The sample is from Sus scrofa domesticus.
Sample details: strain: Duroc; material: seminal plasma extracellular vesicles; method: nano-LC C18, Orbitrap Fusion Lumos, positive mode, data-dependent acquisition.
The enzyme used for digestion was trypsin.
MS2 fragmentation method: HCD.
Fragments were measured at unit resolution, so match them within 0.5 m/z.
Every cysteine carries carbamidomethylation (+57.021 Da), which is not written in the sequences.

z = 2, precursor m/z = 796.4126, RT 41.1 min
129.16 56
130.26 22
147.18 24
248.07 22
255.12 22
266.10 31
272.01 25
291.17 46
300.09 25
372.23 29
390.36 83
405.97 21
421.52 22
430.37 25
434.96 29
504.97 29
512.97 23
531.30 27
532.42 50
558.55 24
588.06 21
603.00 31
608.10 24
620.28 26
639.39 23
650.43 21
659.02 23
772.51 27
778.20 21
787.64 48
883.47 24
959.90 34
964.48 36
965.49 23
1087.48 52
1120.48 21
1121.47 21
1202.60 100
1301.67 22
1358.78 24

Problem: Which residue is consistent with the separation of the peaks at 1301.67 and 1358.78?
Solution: The residue matching the gap of 57.11 is glycine (G), residue mass 57.02.

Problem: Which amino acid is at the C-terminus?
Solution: Lysine, written K.

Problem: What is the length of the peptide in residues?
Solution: Residue count: 15.

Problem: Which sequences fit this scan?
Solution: AGSRIWTSIDDVGSK
Conf.: 0.99

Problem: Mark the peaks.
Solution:
* 147.18 = y1
* 291.17 = y3
* 390.36 = y4
* 620.28 = y6
* 129.16 = b2
* 372.23 = b4
* 772.51 = b7
* 430.37 = b8++
* 1087.48 = b10
* 1202.60 = b11
* 1301.67 = b12
* 1358.78 = b13
* 787.64 = precursor-H2O++

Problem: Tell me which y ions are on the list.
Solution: y1, y3, y4 and y6.